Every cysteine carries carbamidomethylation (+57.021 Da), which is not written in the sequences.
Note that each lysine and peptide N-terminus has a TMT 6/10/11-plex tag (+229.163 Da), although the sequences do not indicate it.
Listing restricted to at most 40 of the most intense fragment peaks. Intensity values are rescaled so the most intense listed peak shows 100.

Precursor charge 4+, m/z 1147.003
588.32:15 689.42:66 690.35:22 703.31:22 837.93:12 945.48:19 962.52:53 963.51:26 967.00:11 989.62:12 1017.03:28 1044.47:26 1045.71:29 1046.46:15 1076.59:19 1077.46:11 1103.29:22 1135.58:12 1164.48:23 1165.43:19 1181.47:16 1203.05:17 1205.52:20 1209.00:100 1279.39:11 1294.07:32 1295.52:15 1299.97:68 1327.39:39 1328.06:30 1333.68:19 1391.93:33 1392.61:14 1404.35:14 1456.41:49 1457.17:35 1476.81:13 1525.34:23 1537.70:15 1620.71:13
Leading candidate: QDDDLEVPAYEDIFRDEEEDEEHSGNDSDGSEPSEK (prob. 0.90)
Modifications: only the fixed ones | Elemental formula: C184[13C]8H284N46[15N]2O82 | Bonds covered: 13 of 35 | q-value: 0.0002 | Protein match: Cell division control protein 45 homolog (CDC45, O75419) | Location: 121-156 | Organism: Homo sapiens | Measured neutral mass: 4583.983 Da | Stretches of unproven order: Q1-D3, L5-E6, P8-D12, I13-E18, E19-D20, S24-D27, S28-D29, G30-E32, P33-K36
Fragment ions:
b3: 588.32
y4: 689.42
y4+i: 690.35
b4: 703.31
y14(2+): 837.93
b6: 945.48
y7: 962.52
y7+i: 963.51
y16(2+): 967.00
y24(3+): 989.62
b23(3+): 1017.03
b7: 1044.47
y9: 1164.48
y9+i: 1165.43
y29(3+): 1181.47
b18(2+): 1205.52
y20-18(2+) or b29(3+): 1209.00
b32(3+): 1299.97
b20(2+): 1327.39
b21(2+): 1391.93
b22(2+): 1456.41
y13: 1537.70

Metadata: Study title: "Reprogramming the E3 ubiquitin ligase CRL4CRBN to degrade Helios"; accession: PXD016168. The sample was prepared from Homo sapiens. Sample conditions: run type: fraction series; strain: Jurkat; material: cells; health: T-cell acute lymphoblastic leukemia cell line; time: 4 hours; tmt channels: vehicle (DMSO) x3, ALV1 1 µM, ALV2 1 µM; fraction: 1. The proteins were cleaved with trypsin. Fragment spectra were generated by CID and measured on Orbitrap Fusion Lumos. The fragment scans are low resolution (about ±0.5 m/z).